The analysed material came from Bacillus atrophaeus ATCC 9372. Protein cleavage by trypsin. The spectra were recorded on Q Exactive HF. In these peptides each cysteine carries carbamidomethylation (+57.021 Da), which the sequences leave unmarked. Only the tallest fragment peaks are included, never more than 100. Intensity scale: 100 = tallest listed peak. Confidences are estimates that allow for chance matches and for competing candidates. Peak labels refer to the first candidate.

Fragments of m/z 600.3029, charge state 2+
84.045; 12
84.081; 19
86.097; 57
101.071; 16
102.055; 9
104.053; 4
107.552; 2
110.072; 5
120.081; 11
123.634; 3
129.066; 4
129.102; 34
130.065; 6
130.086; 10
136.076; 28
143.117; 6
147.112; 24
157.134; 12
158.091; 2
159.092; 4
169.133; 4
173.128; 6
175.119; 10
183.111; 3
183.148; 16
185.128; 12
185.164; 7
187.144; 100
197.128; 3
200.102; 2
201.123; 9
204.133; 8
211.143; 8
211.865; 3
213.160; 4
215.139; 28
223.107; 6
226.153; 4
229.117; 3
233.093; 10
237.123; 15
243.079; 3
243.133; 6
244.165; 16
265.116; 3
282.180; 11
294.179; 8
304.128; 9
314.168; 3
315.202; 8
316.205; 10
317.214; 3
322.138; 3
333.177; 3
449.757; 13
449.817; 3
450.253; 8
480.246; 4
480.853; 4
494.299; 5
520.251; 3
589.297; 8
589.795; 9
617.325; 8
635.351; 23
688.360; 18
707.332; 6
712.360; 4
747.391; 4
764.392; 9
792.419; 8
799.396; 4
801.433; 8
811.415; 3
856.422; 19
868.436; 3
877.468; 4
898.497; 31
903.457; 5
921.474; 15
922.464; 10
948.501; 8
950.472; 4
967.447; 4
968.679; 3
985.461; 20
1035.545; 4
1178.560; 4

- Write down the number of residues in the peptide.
  Its length is 11 residues.

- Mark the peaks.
  147.112 (y1) | 294.179 (y2) | 494.299 (y4) | 712.360 (y6) | 799.396 (y7) | 856.422 (y8) | 985.461 (y9) | 215.139 (b2) | 129.102 (y1-H2O) | 130.086 (y1-NH3) | 792.419 (y8-CH4SO) | 967.447 (y9-H2O) | 197.128 (b2-H2O) | 187.144 (a2) | 84.045 (immonium E-H2O) | 84.081 (immonium K-NH3) | 86.097 (immonium L/I) | 102.055 (immonium E) | 104.053 (immonium M) | 120.081 (immonium F)

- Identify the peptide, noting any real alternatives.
  TLEGSAM(ox)SIFK
Est. probability: 99%
Likely co-fragmented peptide: YSALEPYISR (2+), giving 175.119 (y1) | 322.138 (b3) | 635.351 (y5) | 764.392 (y6) | 1035.545 (y9)